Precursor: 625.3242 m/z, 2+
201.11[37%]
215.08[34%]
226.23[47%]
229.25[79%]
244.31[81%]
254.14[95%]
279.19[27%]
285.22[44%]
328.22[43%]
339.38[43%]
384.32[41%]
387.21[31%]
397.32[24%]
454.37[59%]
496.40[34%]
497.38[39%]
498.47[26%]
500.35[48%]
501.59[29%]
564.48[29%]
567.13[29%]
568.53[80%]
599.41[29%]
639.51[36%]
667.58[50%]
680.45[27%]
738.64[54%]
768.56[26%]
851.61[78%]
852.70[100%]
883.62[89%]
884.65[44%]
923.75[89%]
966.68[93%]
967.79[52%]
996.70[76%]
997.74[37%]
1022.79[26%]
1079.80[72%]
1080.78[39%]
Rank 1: GPVIDEAALVEH
Match confidence: confident
Not ruled out: nothing close
Modified residues: none
Intensity explained: 32%
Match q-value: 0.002
Specificity: one end was not made by the enzyme
Order not shown by the fragments: G1-V3, E11-H12
Fragment annotation:
201.11[37%] (n/a)
215.08[34%] (n/a)
226.23[47%] (a3)
229.25[79%] (n/a)
244.31[81%] (n/a)
254.14[95%] (b3)
279.19[27%] (n/a)
285.22[44%] (y2)
328.22[43%] (n/a)
339.38[43%] (n/a)
384.32[41%] (y3)
387.21[31%] (n/a)
397.32[24%] (n/a)
454.37[59%] (n/a)
496.40[34%] (n/a)
497.38[39%] (y4)
498.47[26%] (n/a)
500.35[48%] (n/a)
501.59[29%] (n/a)
564.48[29%] (n/a)
567.13[29%] (n/a)
568.53[80%] (y5)
599.41[29%] (n/a)
639.51[36%] (y6)
667.58[50%] (n/a)
680.45[27%] (n/a)
738.64[54%] (n/a)
768.56[26%] (y7)
851.61[78%] (n/a)
852.70[100%] (n/a)
883.62[89%] (y8)
884.65[44%] (y8 isotope)
923.75[89%] (n/a)
966.68[93%] (n/a)
967.79[52%] (n/a)
996.70[76%] (y9)
997.74[37%] (y9 isotope)
1022.79[26%] (n/a)
1079.80[72%] (n/a)
1080.78[39%] (n/a)

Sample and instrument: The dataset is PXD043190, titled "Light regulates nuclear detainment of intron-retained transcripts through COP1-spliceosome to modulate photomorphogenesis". This sample is of Arabidopsis thaliana origin. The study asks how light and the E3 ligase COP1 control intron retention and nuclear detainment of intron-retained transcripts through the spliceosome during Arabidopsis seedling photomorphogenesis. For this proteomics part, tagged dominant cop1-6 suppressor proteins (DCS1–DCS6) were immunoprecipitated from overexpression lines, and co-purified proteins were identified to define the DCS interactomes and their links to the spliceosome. Sample details: genotype: DCS4 overexpression (Flag tag); treatment: immunoprecipitation bait DCS4 (Flag tag). The enzyme used for digestion was trypsin. The spectra come from Orbitrap Fusion, and fragmentation was by HCD. Low-resolution MS/MS; allow 0.5 m/z on fragment masses.